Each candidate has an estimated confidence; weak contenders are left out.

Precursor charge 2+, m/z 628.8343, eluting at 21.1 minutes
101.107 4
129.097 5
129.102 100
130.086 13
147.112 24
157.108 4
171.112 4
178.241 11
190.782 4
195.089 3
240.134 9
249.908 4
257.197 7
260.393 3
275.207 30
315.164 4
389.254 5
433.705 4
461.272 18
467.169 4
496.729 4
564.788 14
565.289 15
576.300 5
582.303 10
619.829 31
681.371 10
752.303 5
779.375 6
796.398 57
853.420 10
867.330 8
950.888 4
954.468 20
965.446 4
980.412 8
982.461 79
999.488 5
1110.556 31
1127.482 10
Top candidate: RYYVVDGEKK
ID confidence: almost certain
Competing matches: none in contention
PTMs: none
Monoisotopic mass: 1255.6561 Da
Error: -1.6 ppm
Explained intensity: 77%
Backbone bonds with an ion: 6 of 9
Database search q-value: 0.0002
Neutral mass: 1255.654 Da
Fragment assignments: 101.107 (imm K) | 129.102 (y1-H2O+) | 130.086 (y1-NH3+) | 147.112 (y1+) | 257.197 (y2-H2O+) | 275.207 (y2+) | 315.164 (GEK internal) | 461.272 (y4+) | 576.300 (y5+) | 582.303 (b4+) | 619.829 (p-H2O++) | 681.371 (b5+) | 779.375 (b6-NH3+) | 796.398 (b6+) | 853.420 (b7+) | 954.468 (a8+) | 982.461 (b8+) | 1110.556 (b9+)

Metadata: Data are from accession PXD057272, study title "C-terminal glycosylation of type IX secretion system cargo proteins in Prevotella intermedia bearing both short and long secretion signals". Organism: Prevotella intermedia ATCC 25611 = DSM 20706. Recorded for this sample: strain: ATCC 25611; medium: brain-heart infusion and tryptic soy broth with hemin, vitamin K and cysteine; time: 24 h growth. The digestion used trypsin. The measurements used Orbitrap Fusion Lumos as the mass spectrometer and HCD for fragmentation.